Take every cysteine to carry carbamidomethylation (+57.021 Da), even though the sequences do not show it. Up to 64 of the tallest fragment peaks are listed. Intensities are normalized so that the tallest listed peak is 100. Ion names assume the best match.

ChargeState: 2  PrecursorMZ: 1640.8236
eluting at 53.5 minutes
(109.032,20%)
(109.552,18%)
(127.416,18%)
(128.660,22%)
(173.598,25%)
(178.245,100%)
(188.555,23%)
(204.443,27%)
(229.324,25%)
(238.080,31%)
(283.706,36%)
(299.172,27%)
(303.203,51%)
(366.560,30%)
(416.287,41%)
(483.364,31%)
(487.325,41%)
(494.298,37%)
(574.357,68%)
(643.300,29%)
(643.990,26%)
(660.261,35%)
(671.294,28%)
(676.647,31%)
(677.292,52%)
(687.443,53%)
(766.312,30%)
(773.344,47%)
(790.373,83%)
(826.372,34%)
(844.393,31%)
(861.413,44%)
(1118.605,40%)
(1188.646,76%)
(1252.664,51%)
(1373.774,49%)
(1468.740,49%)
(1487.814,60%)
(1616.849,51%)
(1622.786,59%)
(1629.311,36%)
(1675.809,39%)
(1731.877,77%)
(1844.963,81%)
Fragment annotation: 299.172 is int. ANI | 303.203 is y3 | 416.287 is y4 | 487.325 is y5 | 574.357 is y6 | 660.261 is b7-NH3 | 677.292 is b7 | 687.443 is y7 | 773.344 is b8-NH3 | 790.373 is b8 | 844.393 is b9-NH3 | 861.413 is b9 | 1188.646 is y12 | 1373.774 is y14 | 1487.814 is y15 | 1616.849 is y16 | 1731.877 is y17 | 1844.963 is y18
Peptide: FASEGANIAFTDLVIDENGKATEAEISALGVK (confidence 0.90)
PTMs: none
Formula: C144H230N36O51
Intensity explained: 52%
Bonds covered: 14 of 31
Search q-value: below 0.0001
Protein match: 3-oxoacyl-[acyl-carrier-protein] reductase (fabG, A0A2M8M3H7)
Location: 26-57
Measured neutral mass: 3279.633 Da

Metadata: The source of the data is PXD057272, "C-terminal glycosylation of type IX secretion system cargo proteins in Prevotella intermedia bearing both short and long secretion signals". Sample source (organism): Prevotella intermedia ATCC 25611 = DSM 20706. Experimental condition: strain: ATCC 25611; medium: brain-heart infusion and tryptic soy broth with hemin, vitamin K and cysteine; time: 24 h growth. The enzyme used for digestion was trypsin. Analysis was carried out on Orbitrap Fusion Lumos.